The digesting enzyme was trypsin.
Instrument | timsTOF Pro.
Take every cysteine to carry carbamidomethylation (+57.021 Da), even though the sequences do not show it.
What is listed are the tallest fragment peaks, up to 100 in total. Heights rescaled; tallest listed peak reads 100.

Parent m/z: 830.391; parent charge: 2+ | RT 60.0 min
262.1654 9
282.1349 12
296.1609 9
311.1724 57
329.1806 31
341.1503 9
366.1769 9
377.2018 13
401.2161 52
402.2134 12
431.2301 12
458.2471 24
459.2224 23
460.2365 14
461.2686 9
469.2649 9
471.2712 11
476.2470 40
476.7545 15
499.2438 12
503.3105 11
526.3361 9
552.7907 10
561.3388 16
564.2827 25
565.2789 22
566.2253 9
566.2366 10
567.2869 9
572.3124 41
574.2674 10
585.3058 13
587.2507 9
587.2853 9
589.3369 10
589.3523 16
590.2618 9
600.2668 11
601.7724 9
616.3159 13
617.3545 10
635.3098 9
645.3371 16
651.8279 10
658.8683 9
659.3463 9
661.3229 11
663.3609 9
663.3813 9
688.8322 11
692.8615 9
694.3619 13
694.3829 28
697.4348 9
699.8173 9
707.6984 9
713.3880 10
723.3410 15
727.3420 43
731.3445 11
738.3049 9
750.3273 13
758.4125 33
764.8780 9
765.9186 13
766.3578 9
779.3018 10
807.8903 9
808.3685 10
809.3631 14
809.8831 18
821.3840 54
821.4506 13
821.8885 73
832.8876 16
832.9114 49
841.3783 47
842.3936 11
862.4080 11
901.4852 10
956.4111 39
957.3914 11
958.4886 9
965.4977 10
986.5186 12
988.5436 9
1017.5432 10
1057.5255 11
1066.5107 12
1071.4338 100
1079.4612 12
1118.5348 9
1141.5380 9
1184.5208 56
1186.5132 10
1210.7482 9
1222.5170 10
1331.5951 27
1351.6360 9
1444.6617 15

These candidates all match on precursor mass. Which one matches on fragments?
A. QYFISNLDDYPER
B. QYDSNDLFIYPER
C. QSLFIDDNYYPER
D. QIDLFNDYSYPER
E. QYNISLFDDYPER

Final answer: C, QSLFIDDNYYPER. b and y ions that find a matching peak: 3 for A, 4 for B, 13 for C, 3 for D and 4 for E.

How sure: 99%
Explained peaks:
401.2161,y3
564.2827,y4
727.3420,y5
841.3783,y6
956.4111,y7
1071.4338,y8
1184.5208,y9
1331.5951,y10
1444.6617,y11
766.3578,y12²⁺
329.1806,b3
476.2470,b4
589.3369,b5
311.1724,b3-H2O
458.2471,b4-H2O
459.2224,b4-NH3
572.3124,b5-NH3
1079.4612,b9-NH3
561.3388,a5
821.3840,precursor-H2O²⁺
821.8885,precursor-NH3²⁺